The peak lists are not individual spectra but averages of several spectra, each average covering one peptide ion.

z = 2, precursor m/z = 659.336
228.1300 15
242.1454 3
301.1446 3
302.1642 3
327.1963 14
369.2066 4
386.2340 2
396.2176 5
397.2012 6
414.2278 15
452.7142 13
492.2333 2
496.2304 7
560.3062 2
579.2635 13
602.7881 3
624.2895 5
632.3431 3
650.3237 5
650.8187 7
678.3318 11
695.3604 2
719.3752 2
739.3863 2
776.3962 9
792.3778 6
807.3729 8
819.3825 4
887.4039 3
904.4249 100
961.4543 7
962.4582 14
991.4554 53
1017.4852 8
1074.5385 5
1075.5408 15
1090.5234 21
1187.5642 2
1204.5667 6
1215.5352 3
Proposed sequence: INVSPEVSESTR 99%
PTMs: none
Chemical formula: C54H92N16O22
Intensity explained: 76%
Annotated peaks:
y8	904.4249
y9	991.4554
y10	1090.5234
b2	228.1300
b4	414.2278
b3	327.1963
y5	579.2635
y8^2	452.7142
y6	678.3318
y7	807.3729
y9^2	496.2304
precursor-NH3^2	650.8187
b4-NH3	397.2012
y11	1204.5667
precursor-H2O^2	650.3237
b4-H2O	396.2176
y11^2	602.7881
int. NVS	301.1446
y8-NH3	887.4039
y4	492.2333
a4	386.2340
b7	739.3863

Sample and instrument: The material is from Zea mays. Ion dissociation was performed by CID.